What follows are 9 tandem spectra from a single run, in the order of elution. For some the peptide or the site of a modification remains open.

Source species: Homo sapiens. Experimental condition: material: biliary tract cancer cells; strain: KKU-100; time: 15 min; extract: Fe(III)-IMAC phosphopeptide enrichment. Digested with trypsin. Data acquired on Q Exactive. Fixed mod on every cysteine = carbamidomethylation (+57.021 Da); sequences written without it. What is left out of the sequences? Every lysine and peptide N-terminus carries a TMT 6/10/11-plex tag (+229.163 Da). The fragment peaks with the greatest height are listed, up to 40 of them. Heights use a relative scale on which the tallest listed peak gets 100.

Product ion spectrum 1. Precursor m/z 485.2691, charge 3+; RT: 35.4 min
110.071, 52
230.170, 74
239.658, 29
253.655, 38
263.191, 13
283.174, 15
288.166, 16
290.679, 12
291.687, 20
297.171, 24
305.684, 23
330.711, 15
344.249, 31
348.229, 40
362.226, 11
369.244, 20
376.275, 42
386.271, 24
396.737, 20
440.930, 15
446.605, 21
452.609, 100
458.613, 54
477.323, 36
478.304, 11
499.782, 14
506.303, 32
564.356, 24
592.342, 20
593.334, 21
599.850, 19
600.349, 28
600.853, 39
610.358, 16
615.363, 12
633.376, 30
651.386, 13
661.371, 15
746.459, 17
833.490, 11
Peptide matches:
1) RHSLS(ph)STK [0.98]
Species: Homo sapiens
Fragment annotation:
110.071 immonium H
230.170 cleaved tag
253.655 b2-NH3++
297.171 b3-NH3++
305.684 b3++
362.226 b4++
376.275 y1+
386.271 b1+
396.737 b5-H3PO4++
452.609 precursor-H3PO4+++
477.323 y2+
506.303 b2-NH3+
564.356 y3+
593.334 b3-NH3+
610.358 b3+
633.376 y4-H3PO4+
746.459 y5-H3PO4+
833.490 y6-H3PO4+

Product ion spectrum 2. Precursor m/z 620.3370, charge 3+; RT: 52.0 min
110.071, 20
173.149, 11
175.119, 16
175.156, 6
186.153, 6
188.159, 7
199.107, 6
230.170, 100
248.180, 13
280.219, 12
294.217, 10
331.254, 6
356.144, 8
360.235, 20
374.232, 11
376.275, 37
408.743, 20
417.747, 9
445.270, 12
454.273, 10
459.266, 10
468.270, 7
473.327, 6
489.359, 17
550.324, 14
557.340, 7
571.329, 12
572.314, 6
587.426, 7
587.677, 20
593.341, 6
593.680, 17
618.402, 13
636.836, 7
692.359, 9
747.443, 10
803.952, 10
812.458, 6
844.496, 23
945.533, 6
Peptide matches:
1) KCS(ph)TPEEIK [0.70]
2) KCST(ph)PEEIK [0.25]
Too few site-determining ions to place the modification firmly.
Species: Homo sapiens
Fragment annotation for the leading candidate:
230.170 cleaved tag
294.217 b1++
356.144 internal PEE
374.232 b2++
376.275 y1+
408.743 b3-H3PO4++
459.266 b4-H3PO4++
489.359 y2+
572.314 b6-H3PO4++
587.426 b1+
587.677 precursor-H3PO4+++
618.402 y3+
636.836 b7-H3PO4++
747.443 y4+
844.496 y5+

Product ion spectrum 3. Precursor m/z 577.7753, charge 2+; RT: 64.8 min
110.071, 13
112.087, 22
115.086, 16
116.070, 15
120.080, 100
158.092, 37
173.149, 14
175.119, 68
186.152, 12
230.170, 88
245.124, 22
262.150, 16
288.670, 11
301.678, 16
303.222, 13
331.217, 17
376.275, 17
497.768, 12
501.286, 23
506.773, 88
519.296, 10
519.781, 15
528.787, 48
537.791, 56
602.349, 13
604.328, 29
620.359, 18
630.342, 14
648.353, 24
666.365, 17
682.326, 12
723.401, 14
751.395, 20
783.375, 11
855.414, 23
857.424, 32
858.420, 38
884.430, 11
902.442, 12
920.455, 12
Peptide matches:
1) TTS(ph)FFSR [0.50]
2) TT(ph)SFFSR [0.30]
3) TTSFFS(ph)R [0.20]
Too few site-determining ions to place the modification firmly.
Species: Homo sapiens
Fragment annotation for the leading candidate:
112.087 immonium R-NH3
120.080 immonium F
158.092 y1-NH3+
175.119 y1+
230.170 cleaved tag
245.124 y2-NH3+
262.150 y2+
303.222 a1+
331.217 b1+
501.286 b3-H3PO4+
528.787 precursor-H3PO4++
648.353 b4-H3PO4+

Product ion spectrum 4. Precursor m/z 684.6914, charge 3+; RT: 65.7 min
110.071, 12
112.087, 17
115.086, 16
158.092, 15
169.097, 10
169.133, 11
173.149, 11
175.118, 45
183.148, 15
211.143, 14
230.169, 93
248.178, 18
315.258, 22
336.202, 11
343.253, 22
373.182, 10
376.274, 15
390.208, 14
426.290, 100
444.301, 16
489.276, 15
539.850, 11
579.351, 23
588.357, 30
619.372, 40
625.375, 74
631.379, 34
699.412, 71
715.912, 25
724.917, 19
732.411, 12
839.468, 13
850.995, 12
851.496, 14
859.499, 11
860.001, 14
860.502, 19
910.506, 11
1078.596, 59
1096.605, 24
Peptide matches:
1) LT(ph)PVRPAAAS(ph)PIVSGAR [0.99]
Species: Homo sapiens
Fragment annotation:
112.087 immonium R-NH3
158.092 y1-NH3+
169.097 internal PA
175.118 y1+
183.148 internal PI-CO
211.143 internal PI
230.169 cleaved tag
315.258 a1+
343.253 b1+
373.182 y4-NH3+
390.208 y4+
426.290 b2-H3PO4+
489.276 y5+
699.412 y7+
715.912 y15-H3PO4++
839.468 y9-H3PO4+
910.506 y10-H3PO4+
1078.596 y12-H3PO4+

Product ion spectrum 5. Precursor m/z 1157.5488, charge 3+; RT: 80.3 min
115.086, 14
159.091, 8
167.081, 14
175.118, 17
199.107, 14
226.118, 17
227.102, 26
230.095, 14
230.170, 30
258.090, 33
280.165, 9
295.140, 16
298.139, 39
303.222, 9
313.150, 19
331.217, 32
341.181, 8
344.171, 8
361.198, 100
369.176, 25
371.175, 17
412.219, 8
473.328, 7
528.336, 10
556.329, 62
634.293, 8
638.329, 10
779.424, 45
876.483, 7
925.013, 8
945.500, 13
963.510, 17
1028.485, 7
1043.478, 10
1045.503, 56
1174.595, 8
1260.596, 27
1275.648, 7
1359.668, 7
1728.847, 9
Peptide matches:
1) TPQPGS(ph)PSPNTPCLPEAAVSQPGSAVASDWR [0.85]
2) TPQPGSPS(ph)PNTPCLPEAAVSQPGSAVASDWR [0.05]
Too few site-determining ions to place the modification firmly.
Species: Homo sapiens
Fragment annotation for the leading candidate:
159.091 immonium W
175.118 y1+
199.107 internal TP
226.118 internal PQ
227.102 internal PE
230.095 internal PC-CO
230.170 cleaved tag
258.090 internal PC
295.140 internal PNT-H2O
298.139 internal PEA
303.222 a1+
313.150 internal PNT
331.217 b1+
344.171 y2-NH3+
361.198 y2+
369.176 internal PEAA
371.175 internal PCL
412.219 internal VSQP
528.336 a3+
556.329 b3+
634.293 y5+
779.424 b6-H3PO4+
876.483 b7-H3PO4+
963.510 b8-H3PO4+
1028.485 y10-NH3+
1043.478 b8-H2O+
1045.503 y10+
1174.595 b10-H3PO4+
1260.596 y12+
1275.648 b11-H3PO4+
1359.668 y13+

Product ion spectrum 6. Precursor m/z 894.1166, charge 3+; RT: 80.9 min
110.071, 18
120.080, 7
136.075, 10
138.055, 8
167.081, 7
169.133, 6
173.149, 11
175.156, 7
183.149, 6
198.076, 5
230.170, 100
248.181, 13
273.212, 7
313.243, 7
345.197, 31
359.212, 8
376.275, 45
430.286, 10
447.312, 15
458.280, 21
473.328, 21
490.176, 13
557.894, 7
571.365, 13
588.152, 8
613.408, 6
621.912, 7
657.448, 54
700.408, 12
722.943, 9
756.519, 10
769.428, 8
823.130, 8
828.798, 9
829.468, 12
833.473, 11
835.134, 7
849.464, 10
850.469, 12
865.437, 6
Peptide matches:
1) DLLES(ph)S(ph)SDSDEKVPLAK [0.35]
2) DLLES(ph)SS(ph)DSDEKVPLAK [0.35]
3) DLLESS(ph)S(ph)DSDEKVPLAK [0.20]
Too few site-determining ions to place the modification firmly.
Species: Homo sapiens
Fragment annotation for the leading candidate:
230.170 cleaved tag
345.197 b1+
376.275 y1+
430.286 a2+
447.312 y2+
458.280 b2+
571.365 b3+
621.912 y7++
657.448 y4+
700.408 b4+
722.943 y9++
756.519 y5+
769.428 b5-H3PO4+

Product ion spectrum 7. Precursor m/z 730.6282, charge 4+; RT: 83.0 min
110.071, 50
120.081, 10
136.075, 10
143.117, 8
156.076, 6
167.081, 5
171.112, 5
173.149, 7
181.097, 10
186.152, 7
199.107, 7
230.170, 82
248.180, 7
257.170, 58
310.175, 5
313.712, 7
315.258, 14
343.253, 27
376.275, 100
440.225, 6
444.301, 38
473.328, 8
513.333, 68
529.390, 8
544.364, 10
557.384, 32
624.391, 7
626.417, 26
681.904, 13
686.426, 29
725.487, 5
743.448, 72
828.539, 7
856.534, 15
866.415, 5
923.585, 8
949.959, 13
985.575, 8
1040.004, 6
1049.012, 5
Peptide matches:
1) LTLEGLEEDDDDRVS(ph)PTVLHK [0.90]
Species: Homo sapiens
Fragment annotation:
110.071 immonium H
143.117 internal GL-CO
171.112 internal GL
181.097 internal PT-H2O
199.107 internal PT
230.170 cleaved tag
257.170 y2++
313.712 y3++
315.258 a1+
343.253 b1+
376.275 y1+
444.301 b2+
513.333 y2+
529.390 a3+
557.384 b3+
624.391 y9-H3PO4++
626.417 y3+
681.904 y10-H3PO4++
686.426 b4+
725.487 y4+
743.448 b5+
828.539 a6+
856.534 b6+
923.585 y6+
949.959 b15-H3PO4++
985.575 b7+
1049.012 b17-H3PO4++

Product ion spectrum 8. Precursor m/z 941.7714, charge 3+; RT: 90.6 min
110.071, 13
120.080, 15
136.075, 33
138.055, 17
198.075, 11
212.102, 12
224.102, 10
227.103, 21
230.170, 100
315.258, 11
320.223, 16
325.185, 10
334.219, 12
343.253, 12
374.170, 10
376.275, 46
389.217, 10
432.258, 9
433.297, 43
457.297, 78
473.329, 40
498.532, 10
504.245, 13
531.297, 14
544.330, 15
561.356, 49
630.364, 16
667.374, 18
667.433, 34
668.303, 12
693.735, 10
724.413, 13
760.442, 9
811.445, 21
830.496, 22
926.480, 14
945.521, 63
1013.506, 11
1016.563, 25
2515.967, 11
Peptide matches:
1) INPIYDALS(ph)YSS(ph)PSDSYQGK [0.40]
2) INPIYDALSYS(ph)S(ph)PSDSYQGK [0.25]
3) INPIYDALS(ph)YS(ph)SPSDSYQGK [0.15]
4) INPIYDALSY(ph)SS(ph)PSDSYQGK [0.10]
Too few site-determining ions to place the modification firmly.
Species: Homo sapiens
Fragment annotation for the leading candidate:
136.075 immonium Y
212.102 internal NP
230.170 cleaved tag
315.258 a1+
325.185 internal NPI
343.253 b1+
376.275 y1+
433.297 y2+
457.297 b2+
544.330 y3-NH3+
561.356 y3+
667.433 b4+
724.413 y4+
811.445 y5+
830.496 b5+
926.480 y6+
945.521 b6+
1013.506 y7+
1016.563 b7+

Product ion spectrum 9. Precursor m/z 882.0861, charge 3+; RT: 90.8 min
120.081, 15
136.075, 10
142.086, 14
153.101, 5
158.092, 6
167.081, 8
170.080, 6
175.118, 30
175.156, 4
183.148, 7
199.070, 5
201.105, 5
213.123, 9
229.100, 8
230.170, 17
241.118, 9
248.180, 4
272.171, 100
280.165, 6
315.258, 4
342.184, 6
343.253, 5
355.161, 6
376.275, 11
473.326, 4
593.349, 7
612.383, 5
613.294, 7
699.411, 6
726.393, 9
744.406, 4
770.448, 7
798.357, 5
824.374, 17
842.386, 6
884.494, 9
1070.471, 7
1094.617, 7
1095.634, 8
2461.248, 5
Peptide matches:
1) LSS(ph)SGTPMLAGVSEYELPEDPR [0.30]
2) LS(ph)SSGTPMLAGVSEYELPEDPR [0.30]
3) LSSS(ph)GTPMLAGVSEYELPEDPR [0.25]
Too few site-determining ions to place the modification firmly.
Species: Homo sapiens
Fragment annotation for the leading candidate:
136.075 immonium Y
158.092 y1-NH3+
175.118 y1+
201.105 internal PM-CO
229.100 internal PM
230.170 cleaved tag
272.171 y2+
315.258 a1+
342.184 internal PML
343.253 b1+
613.294 y5+
744.406 b6-H3PO4+
824.374 b6-H2O+
842.386 b6+
1070.471 b8+